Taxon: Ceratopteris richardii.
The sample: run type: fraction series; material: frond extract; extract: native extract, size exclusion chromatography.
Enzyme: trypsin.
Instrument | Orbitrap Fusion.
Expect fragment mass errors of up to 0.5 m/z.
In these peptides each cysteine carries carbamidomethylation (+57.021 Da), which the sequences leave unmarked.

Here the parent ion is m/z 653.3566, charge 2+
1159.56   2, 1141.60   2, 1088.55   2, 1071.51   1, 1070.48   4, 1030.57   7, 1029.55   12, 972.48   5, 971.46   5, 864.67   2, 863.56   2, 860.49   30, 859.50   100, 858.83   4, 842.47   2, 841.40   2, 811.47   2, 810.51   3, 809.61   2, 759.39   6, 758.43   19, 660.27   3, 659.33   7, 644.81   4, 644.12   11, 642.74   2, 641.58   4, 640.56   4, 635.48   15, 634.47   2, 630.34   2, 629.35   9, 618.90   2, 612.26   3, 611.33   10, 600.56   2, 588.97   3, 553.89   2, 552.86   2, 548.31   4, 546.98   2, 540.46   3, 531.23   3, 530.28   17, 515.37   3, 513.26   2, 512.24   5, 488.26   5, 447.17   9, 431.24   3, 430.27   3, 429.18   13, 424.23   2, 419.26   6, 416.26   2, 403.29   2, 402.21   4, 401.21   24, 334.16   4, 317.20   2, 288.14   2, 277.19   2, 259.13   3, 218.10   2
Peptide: EFGITVENVVAK, very strong
Mods: none
Molecular formula: C59H96N14O19
Calculated monoisotopic mass: 1304.6976 Da
Mass error: +0.8 ppm
Matched intensity: 69%
Backbone bonds with an ion: 10 of 11
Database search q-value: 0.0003
Precursor neutral mass: 1304.699 Da
Ion assignments:
y(2) 218.10
b(2)-H2O 259.13
y(3) 317.20
b(3) 334.16
y(4) 416.26
a(4) 419.26
b(4)-H2O 429.18
b(4) 447.17
y(5)-H2O 512.24
y(10)++ 515.37
y(5) 530.28
b(5) 548.31
y(11)++ 588.97
b(6)-H2O 629.35
b(6)-H2O 13C 630.34
prec-H2O++ 644.12
y(6) 659.33
y(6) 13C 660.27
y(7) 758.43
y(7) 13C 759.39
y(8) 859.50
y(8) 13C 860.49
b(9)-H2O 971.46
y(10) 1029.55
y(10) 13C 1030.57
b(10)-H2O 1070.48
b(10) 1088.55
b(11)-H2O 1141.60